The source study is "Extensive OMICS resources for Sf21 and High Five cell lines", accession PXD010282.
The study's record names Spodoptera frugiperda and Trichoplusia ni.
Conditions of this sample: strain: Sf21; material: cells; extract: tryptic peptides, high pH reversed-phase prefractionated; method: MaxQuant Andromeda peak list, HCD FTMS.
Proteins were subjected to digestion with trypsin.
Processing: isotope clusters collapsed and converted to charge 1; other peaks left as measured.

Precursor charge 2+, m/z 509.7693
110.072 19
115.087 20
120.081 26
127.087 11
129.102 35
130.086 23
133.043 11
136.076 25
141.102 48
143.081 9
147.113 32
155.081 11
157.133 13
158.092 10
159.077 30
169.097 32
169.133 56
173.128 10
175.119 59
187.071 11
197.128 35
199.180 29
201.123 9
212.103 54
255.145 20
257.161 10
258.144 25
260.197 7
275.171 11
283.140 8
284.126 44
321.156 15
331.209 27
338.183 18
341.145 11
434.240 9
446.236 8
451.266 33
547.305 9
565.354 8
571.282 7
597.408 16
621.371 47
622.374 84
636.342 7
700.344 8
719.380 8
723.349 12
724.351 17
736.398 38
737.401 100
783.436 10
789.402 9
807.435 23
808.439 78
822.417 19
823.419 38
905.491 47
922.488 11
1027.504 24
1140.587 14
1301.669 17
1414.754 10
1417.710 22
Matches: {"GGPADGILYR": "99%"}
PTMs: none
Elemental formula: C45H71N13O14
Bonds covered: 6 of 9
Observed mass: 1017.524 Da
Fragment assignments: y1 (175.119) | b3 (212.103) | y5 (621.371) | int(PAD) (284.126) | y6 (736.398) | y3 (451.266) | imm. Y (136.076) | y7 (807.435) | a4 (255.145) | y2 (338.183) | y2-NH3 (321.156) | int(GPAD) (341.145) | y1-NH3 (158.092) | y3-NH3 (434.240) | b4 (283.140)